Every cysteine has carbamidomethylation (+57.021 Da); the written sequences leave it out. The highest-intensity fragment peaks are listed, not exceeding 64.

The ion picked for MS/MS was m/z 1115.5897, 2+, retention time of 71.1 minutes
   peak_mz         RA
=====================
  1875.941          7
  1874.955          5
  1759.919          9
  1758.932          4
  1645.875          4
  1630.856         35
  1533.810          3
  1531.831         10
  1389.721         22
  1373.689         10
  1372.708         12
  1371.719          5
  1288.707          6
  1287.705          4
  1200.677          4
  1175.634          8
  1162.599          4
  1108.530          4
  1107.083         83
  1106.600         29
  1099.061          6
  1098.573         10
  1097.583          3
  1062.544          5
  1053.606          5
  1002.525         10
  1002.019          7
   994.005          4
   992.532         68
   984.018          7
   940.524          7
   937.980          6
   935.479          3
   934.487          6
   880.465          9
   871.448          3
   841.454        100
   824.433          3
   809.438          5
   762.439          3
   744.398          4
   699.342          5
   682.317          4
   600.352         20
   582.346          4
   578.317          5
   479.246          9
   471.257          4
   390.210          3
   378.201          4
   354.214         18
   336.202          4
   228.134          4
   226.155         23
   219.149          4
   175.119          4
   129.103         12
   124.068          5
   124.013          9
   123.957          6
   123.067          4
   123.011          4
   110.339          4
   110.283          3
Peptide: FVPKQPNMILQGDAIVTSSGK - 90%
Mods: none | Calculated mass: 2229.1827 Da | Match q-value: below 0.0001 | Precursor neutral mass: 2229.165 Da | Order not fixed by the main ion series: F1-V2, P3-K4, N7-M8, G12-D13, A14-I15, S18-K21
Peak annotations: 1107.083 parent-17^2; 992.532 y19^2; 1630.856 y16; 1106.600 parent-18^2; 226.155 PK internal; 600.352 b5; 354.214 PKQ internal; 129.103 y1-18; 479.246 y5; 1175.634 y12; 984.018 y19-17^2; 934.487 y10; 1288.707 y13; 1062.544 y11; 578.317 y6; 582.346 b5-18; 219.149 a2; 378.201 y4; 1758.932 y17; 871.448 y17-17^2; 762.439 y8; 935.479 y18-17^2; 1533.810 y15
Probably mixed in: QVKNNNPFSFLVPPKESQR, charge 2, m/z 1115.09; its peaks: 175.119 y1; 228.134 b2; 390.210 y3; 744.398 y6; 841.454 y7; 940.524 y8; 1053.606 y9; 1200.677 y10; 1287.705 y11; 1531.831 y13; 1645.875 y14; 1759.919 y15

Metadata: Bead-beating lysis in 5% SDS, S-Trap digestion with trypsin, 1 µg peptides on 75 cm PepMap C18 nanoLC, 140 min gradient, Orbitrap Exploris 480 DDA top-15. Sample conditions: material: tempeh; extract: SDS lysate, S-Trap tryptic peptides. The sample was digested using trypsin. Instrument and fragmentation method: Orbitrap Exploris 480, HCD.